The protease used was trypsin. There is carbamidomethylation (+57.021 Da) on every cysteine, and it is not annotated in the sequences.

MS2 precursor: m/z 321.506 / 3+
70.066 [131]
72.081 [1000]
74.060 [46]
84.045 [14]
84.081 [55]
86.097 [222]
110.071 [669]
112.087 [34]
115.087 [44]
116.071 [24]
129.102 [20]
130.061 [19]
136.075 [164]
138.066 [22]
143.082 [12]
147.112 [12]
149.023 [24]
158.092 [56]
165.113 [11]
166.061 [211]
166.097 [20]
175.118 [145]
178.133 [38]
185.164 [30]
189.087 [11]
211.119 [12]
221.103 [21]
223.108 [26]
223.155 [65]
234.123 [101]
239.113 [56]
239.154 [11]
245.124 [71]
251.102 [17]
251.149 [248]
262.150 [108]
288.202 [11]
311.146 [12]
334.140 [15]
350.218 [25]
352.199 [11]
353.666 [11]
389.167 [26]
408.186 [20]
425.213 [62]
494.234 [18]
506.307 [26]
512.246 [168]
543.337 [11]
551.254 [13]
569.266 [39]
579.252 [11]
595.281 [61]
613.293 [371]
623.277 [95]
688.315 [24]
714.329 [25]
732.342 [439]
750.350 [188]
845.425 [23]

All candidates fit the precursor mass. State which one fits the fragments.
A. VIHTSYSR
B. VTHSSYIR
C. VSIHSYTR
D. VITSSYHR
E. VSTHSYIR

Option A. How many b and y ions match? 7 for A, 4 for B, 1 for C, 2 for D and 4 for E.

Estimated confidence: near certain
Ion assignments: {"175.118": "y1", "262.150": "y2", "425.213": "y3", "512.246": "y4", "613.293": "y5", "750.350": "y6", "350.218": "b3", "158.092": "y1-NH3", "245.124": "y2-NH3", "408.186": "y3-NH3", "494.234": "y4-H2O", "595.281": "y5-H2O", "732.342": "y6-H2O", "845.425": "y7-H2O", "185.164": "a2", "189.087": "internal TS", "211.119": "internal HT-CO", "221.103": "internal HT-H2O", "223.108": "internal SY-CO", "223.155": "internal IH-CO", "239.113": "internal HT", "251.102": "internal SY", "251.149": "internal IH", "352.199": "internal IHT", "72.081": "immonium V", "74.060": "immonium T", "86.097": "immonium L/I", "110.071": "immonium H", "112.087": "immonium R-NH3", "136.075": "immonium Y"}